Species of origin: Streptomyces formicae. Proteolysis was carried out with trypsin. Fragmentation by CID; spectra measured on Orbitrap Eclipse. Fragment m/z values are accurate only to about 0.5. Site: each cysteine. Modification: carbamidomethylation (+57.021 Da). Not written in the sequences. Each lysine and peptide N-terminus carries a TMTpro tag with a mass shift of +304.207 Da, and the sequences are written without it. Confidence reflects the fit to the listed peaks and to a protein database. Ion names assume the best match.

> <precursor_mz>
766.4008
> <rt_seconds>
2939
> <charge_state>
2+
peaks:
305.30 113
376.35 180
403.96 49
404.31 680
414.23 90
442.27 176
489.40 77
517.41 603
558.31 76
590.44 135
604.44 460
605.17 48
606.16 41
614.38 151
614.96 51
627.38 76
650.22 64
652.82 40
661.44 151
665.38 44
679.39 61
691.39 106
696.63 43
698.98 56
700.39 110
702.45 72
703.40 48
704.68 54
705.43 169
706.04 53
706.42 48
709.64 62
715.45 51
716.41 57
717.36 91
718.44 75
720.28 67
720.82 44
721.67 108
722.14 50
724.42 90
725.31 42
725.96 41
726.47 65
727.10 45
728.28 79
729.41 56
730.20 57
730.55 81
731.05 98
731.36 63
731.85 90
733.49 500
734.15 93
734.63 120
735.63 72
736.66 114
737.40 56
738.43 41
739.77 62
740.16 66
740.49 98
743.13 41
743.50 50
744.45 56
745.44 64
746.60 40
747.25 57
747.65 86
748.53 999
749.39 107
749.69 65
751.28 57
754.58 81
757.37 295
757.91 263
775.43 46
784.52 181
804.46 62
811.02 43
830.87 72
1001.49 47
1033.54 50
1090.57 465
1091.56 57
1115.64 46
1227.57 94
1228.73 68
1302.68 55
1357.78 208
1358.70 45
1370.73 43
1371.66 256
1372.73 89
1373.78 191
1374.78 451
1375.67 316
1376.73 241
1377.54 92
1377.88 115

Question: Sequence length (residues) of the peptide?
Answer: Length: 10 residues.

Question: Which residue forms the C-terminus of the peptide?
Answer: R, that is, arginine.

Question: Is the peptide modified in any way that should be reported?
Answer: The answer is no.

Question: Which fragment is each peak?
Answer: 717.36 y5+, 804.46 y6+ +S, 1033.54 y8+ +QT, 517.41 y8++, 1090.57 y9+ +G, 442.27 b1+ +H, 627.38 b3+ +GQ, 728.28 b4+ +T, 1001.49 b6+ +SW, 1115.64 b7+ +N, 1357.78 b9+ +LE, 414.23 a1+, 700.39 a4+ or y5-NH3+, 757.37 p-H2O++, 1091.56 y9+ iso1, 1358.70 b9+ iso1

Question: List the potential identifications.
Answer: HGQTSWNLER
Chance of being right: 0.99
Competing matches: none found

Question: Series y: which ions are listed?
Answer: y5, y6, y8 and y9.

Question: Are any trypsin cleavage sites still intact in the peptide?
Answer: There are none.

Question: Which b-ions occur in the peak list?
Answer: b1, b3, b4, b6, b7 and b9.